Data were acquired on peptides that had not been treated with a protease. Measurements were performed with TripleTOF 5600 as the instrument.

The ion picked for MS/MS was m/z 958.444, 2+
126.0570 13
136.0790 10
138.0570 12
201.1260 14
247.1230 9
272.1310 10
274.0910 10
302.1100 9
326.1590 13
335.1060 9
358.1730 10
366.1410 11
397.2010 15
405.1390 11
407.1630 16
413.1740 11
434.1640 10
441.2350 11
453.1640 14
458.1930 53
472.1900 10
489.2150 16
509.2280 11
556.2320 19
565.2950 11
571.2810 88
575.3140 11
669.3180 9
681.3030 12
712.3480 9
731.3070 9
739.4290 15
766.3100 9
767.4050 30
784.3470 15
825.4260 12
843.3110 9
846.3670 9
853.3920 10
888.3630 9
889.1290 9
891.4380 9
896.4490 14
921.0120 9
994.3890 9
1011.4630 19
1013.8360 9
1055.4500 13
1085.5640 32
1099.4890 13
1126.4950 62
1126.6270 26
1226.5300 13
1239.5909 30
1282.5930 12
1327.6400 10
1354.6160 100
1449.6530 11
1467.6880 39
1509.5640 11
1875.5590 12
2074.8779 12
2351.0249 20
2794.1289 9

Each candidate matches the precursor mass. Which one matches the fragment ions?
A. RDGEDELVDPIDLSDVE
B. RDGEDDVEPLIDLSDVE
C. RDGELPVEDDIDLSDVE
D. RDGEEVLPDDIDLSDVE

C = RDGELPVEDDIDLSDVE.

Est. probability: 0.99
Peak identities: 272.1310 b2 | 458.1930 b4 | 571.2810 b5 | 767.4050 b7 | 896.4490 b8 | 1011.4630 b9 | 1126.4950 b10 | 1239.5909 b11 | 1354.6160 b12 | 1467.6880 b13